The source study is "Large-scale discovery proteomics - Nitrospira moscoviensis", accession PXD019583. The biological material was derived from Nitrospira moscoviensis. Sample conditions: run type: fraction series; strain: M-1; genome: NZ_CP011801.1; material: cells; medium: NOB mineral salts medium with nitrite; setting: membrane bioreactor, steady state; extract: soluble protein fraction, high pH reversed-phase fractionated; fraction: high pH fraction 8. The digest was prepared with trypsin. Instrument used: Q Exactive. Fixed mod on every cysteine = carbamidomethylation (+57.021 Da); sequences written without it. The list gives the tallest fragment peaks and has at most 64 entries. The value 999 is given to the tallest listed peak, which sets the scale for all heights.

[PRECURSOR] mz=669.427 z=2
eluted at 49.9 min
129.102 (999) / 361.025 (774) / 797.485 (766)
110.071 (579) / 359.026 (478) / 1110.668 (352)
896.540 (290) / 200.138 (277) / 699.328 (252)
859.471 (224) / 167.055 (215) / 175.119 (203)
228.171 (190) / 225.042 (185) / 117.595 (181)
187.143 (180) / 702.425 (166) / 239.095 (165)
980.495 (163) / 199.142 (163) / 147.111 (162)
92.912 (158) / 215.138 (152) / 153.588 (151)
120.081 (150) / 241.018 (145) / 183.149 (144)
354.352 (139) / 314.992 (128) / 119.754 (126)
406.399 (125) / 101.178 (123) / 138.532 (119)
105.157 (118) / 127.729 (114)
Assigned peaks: 175.12 y1, 797.49 y7, 896.54 y8, 1110.67 y10, 228.17 b2
Best hit: KVTIVPVEVVVR
Est. probability: 0.90
Next best: none close
Modifications: none; Chemical formula: C62H112N16O16; Protein: Phosphoribosylaminoimidazole-succinocarboxamide synthase (purC, A0A0K2G9W0); Taxon: Nitrospira moscoviensis